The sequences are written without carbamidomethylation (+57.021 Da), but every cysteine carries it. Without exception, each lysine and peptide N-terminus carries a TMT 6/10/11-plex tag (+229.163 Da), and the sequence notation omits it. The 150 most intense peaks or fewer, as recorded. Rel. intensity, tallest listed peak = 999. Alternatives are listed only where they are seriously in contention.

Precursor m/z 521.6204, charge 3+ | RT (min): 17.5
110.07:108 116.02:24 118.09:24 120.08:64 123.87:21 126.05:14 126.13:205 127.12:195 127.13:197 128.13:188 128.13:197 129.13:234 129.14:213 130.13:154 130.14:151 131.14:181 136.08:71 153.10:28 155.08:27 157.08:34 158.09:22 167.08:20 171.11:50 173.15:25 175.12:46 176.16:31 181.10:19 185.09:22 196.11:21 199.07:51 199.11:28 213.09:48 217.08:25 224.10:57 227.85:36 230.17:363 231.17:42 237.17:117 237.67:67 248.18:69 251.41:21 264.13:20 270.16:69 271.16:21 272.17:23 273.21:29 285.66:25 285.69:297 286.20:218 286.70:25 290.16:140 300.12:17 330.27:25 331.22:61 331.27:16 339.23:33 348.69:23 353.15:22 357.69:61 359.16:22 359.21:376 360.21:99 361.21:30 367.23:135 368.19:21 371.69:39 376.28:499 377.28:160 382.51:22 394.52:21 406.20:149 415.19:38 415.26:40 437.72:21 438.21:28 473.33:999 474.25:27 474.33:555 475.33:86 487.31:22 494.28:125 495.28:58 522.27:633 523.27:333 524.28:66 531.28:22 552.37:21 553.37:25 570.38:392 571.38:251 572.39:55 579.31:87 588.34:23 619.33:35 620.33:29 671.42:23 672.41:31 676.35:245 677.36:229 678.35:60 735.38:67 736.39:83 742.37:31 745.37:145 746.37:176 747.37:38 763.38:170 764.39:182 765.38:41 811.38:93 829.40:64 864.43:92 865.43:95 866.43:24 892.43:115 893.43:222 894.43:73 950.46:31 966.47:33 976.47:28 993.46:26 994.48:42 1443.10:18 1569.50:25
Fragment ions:
376.28  y1 +K
473.33  y2 +P
237.17  y2^2
570.38  y3 +P
285.69  y3^2
359.21  b1 +E
619.33  b3 +YP
676.35  b4 +G
763.38  b5 +S
892.43  b6 +E
552.37  y3-H2O
745.37  b5-H2O
331.22  a1
494.28  a2
735.38  a5
864.43  a6
155.08  int(PG)
171.11  int(TP-CO)
181.10  int(TP-H2O)
199.07  int(SE-H2O)
199.11  int(TP)
217.08  int(SE)
136.08  Y immonium
230.17  tag ion
126.13  tag reporter
127.12  tag reporter
127.13  tag reporter
128.13  tag reporter
128.13  tag reporter
129.13  tag reporter
129.14  tag reporter
130.13  tag reporter
130.14  tag reporter
131.14  tag reporter
231.17  tag ion M+1
237.67  y2^2 M+1
286.20  y3^2 M+1
286.70  y3^2 M+2
360.21  b1 M+1
377.28  y1 M+1
474.33  y2 M+1
475.33  y2 M+2
495.28  a2 M+1
571.38  y3 M+1
572.39  y3 M+2
620.33  b3 M+1
865.43  a6 M+1
866.43  a6 M+2
Shortlist:
#1 EYPGSETPPK - very strong, 99%
Mass error: +0.0 ppm
Bonds covered: 8 of 9
Species: Homo sapiens
Precursor neutral mass: 1561.839 Da
Order not fixed by the main ion series: Y2-P3

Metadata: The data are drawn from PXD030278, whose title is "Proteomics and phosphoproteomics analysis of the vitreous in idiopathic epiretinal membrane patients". Sample origin: Homo sapiens. Experimental condition: material: vitreous humor. Enzyme used for proteolysis: trypsin. Peptides were fragmented with HCD and the spectra were recorded on Orbitrap Exploris 480.